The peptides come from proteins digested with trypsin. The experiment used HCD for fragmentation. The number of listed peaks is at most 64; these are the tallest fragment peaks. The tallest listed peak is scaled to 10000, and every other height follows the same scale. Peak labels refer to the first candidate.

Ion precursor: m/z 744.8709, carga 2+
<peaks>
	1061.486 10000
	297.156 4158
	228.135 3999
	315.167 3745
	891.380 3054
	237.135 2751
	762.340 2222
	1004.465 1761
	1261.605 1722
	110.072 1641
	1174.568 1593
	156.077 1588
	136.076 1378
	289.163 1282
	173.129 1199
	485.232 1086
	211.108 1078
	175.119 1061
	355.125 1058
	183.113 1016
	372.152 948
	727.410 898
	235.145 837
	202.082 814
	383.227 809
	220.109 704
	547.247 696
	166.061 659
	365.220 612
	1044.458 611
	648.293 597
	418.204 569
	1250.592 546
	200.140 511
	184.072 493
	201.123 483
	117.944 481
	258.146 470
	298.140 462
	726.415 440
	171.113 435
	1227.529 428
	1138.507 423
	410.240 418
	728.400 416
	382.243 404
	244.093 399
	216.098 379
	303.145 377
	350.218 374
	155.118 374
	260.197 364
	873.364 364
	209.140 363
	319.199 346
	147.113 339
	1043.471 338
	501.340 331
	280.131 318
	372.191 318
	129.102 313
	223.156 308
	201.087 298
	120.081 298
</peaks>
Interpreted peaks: 175.119: y_1, 289.163: y_2, 418.204: y_3, 547.247: y_4, 648.293: y_5, 762.340: y_6, 891.380: y_7, 1004.465: y_8, 1061.486: y_9, 1174.568: y_10, 1261.605: y_11, 228.135: b_2, 315.167: b_3, 873.364: y_7-H2O, 1043.471: y_9-H2O, 1044.458: y_9-NH3, 211.108: b_2-NH3, 297.156: b_3-H2O, 298.140: b_3-NH3, 410.240: b_4-H2O, 200.140: a_2, 171.113: IG internal, 173.129: SI-CO internal, 183.113: SI-H2O internal, 184.072: NS-H2O internal, 201.123: SI internal, 202.082: NS internal, 216.098: NT internal, 244.093: EN internal, 258.146: SIG internal, 372.191: NSIG internal
Putative peptide: LNSIGLENTEENR (99%)
Mods: none
Precursor mass error: +3.8 ppm
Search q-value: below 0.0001
Precursor neutral mass: 1487.727 Da
Residues whose order the peaks leave open: L1-N2